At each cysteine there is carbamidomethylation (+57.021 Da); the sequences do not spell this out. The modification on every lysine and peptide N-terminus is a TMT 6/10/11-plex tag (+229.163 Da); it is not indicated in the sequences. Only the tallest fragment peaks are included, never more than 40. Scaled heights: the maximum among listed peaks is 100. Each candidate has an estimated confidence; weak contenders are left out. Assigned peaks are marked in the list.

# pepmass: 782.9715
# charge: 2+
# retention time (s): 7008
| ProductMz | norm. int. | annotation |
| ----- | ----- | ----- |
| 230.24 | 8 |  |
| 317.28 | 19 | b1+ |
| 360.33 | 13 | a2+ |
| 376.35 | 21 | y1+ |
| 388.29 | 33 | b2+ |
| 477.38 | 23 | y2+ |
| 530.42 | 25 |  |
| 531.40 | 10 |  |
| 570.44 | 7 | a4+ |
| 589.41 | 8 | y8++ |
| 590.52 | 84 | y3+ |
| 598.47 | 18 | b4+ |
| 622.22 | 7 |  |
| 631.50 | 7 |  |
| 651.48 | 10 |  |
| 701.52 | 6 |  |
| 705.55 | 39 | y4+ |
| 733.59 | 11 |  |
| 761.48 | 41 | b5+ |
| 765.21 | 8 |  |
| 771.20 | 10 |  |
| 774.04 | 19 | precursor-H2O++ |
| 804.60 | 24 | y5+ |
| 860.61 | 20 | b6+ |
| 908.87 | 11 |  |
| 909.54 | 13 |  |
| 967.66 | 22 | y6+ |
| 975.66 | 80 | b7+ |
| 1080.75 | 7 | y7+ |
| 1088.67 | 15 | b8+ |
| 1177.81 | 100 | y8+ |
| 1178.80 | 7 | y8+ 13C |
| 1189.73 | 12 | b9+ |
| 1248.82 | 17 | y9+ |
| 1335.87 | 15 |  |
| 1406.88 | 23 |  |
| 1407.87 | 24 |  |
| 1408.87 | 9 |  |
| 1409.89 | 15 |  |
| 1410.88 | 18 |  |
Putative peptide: SAPLYVDITK
Reliability: 99%
PTMs: only the fixed ones | Elemental formula: C67[13C]8H123N13[15N]2O20 | Bonds covered: 9 of 9 | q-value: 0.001 | Protein's organism: Homo sapiens | Residues the ladder does not order: none

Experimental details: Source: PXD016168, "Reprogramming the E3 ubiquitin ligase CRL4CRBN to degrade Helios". The biological source of the sample is Homo sapiens. The sample: run type: fraction series; strain: Jurkat; material: cells; health: T-cell acute lymphoblastic leukemia cell line; time: 4 hours; tmt channels: vehicle (DMSO) x3, ALV1 1 µM, ALV2 1 µM; fraction: 11. Proteins were digested with trypsin. Instrument: Orbitrap Fusion Lumos, CID. Fragment m/z values are accurate only to about 0.5.